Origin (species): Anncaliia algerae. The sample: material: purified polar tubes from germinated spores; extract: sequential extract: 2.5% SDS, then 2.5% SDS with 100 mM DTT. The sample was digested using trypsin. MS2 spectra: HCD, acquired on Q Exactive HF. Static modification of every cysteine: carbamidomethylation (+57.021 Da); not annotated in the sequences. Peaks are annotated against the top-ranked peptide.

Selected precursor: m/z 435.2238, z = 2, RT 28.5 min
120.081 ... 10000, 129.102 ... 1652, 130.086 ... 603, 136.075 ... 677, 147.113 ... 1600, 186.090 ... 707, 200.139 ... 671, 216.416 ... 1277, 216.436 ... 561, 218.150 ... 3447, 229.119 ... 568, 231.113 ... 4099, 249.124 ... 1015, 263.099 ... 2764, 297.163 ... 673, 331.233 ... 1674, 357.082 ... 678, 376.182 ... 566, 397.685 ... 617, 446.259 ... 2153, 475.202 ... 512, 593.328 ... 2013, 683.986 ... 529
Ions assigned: 120.081 (immonium F), 218.150 (y2), 263.099 (int FD), 446.259 (y4), 593.328 (y5), 331.233 (y3), 129.102 (y1-H2O), 147.113 (y1), 249.124 (a2), 200.139 (y2-H2O), 130.086 (y1-NH3), 229.119 (int DI)
Putative peptide: EFFDIAK
Posterior probability: 99%
Mods: none | Calculated mass: 868.4331 Da | Precursor mass error: -0.0 ppm | Backbone bonds with an ion: 5 of 6 | Organism: Anncaliia algerae | Stretches of unproven order: E1-F2